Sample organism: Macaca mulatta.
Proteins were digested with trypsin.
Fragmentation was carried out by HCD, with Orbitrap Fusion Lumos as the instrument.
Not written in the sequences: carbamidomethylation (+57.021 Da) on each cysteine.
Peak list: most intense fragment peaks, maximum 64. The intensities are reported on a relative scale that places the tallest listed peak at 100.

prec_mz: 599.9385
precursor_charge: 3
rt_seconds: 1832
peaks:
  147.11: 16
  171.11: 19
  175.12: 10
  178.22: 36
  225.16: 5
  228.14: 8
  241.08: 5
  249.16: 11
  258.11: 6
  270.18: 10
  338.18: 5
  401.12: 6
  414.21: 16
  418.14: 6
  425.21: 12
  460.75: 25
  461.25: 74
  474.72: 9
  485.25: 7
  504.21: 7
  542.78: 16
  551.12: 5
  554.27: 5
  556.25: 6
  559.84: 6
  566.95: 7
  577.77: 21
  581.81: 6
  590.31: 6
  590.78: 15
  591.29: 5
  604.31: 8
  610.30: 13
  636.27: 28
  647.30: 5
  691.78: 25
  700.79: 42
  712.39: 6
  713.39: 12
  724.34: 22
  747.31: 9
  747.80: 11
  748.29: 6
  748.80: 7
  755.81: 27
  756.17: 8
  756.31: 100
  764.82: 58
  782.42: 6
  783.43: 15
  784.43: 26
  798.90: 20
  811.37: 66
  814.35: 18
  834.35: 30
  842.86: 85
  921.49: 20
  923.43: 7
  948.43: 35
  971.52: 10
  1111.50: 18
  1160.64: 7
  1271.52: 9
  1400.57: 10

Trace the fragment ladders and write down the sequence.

The precursor sits at m/z 599.9385 with charge 3+, so the neutral mass is 1796.794 Da.

Starting from water plus a proton (19.018), the y series reads from the C-terminus:
y1 175.12: +156.10 = R
y2 338.18: +163.06 = Y
y3 425.21: +87.03 = S
y5 610.30: +185.09 = possibly A + N, or G + Q (order not shown)
y6 724.34: +114.04 = N
y7 811.37: +87.03 = S
y8 948.43: +137.06 = H
y9 1111.50: +163.07 = Y
y10 1271.52: +160.02 = C(+57.02)
y11 1400.57: +129.05 = E
How far from the last y ion to MH+? 397.23 = an unread stretch

The b ions, taken from the N-terminus, build up from a proton (1.007):
b2 171.11: +170.10 = possibly A + V, or G + L/I (order not shown)
b3 270.18: +99.07 = V

Joining the ladders at b 270.18 and y 1400.57: 128.06 = Q

Reading, N- to C-terminus: <170.10>VQECYHSN<185.09>SYR (unresolved stretches are given as masses).

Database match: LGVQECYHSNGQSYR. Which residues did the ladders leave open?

170.10: LG, 170.106 by calculation
185.09: GQ, 185.080 by calculation
The whole peptide comes to 1796.790 Da, against 1796.794 measured.

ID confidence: near certain, 99%
Fragment assignments: 175.12 (y1), 338.18 (y2), 425.21 (y3), 610.30 (y5), 724.34 (y6), 811.37 (y7), 948.43 (y8), 474.72 (y8++), 1111.50 (y9), 556.25 (y9++), 1271.52 (y10), 636.27 (y10++), 1400.57 (y11), 700.79 (y11++), 764.82 (y12++), 814.35 (y13++), 842.86 (y14++), 171.11 (b2), 270.18 (b3), 691.78 (y11-H2O++), 755.81 (y12-H2O++), 756.31 (y12-NH3++), 834.35 (y14-NH3++), 228.14 (internal-VQ), 258.11 (internal-QE), 418.14 (internal-QEC)